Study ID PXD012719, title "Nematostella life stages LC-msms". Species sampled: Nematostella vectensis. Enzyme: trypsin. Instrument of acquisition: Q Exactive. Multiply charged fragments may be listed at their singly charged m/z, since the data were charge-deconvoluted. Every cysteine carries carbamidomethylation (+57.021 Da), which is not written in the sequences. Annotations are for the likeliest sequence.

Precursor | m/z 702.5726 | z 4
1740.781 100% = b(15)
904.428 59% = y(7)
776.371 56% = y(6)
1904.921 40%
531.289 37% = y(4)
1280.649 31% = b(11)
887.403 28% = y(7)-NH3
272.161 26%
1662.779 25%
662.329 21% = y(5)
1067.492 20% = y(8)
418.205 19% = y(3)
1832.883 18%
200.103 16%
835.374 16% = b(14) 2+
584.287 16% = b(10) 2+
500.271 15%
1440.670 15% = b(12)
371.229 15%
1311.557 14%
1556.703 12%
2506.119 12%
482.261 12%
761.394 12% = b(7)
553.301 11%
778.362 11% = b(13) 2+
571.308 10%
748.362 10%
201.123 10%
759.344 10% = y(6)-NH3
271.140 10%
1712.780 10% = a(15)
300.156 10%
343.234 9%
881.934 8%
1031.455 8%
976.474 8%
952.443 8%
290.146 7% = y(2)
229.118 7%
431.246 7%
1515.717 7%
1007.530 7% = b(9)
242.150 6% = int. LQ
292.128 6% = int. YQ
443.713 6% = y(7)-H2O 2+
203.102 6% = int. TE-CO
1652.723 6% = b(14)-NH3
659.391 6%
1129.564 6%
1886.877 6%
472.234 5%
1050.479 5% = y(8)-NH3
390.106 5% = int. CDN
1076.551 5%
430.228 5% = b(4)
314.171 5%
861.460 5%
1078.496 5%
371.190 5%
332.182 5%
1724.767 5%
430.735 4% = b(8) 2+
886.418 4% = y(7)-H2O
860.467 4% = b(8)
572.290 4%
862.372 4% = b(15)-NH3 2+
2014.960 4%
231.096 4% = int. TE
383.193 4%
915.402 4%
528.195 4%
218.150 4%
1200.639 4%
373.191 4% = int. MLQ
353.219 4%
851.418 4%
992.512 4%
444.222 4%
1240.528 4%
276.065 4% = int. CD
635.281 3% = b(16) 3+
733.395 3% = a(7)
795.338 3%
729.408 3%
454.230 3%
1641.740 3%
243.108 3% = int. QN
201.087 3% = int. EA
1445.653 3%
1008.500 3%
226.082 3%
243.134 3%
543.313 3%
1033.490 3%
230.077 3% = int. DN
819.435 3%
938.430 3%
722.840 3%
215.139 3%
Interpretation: KTEAPPHVFCICDNAYQNMLQDR
Estimated confidence: 0.99
Chemical formula: C119H183N35O38S3; Calculated mass: 2806.2625 Da; Explained intensity: 54%; Backbone bonds with an ion: 16 of 22; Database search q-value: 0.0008; Neutral mass: 2806.261 Da; Order taken from the database: K1-A4, P5-H7, D22-R23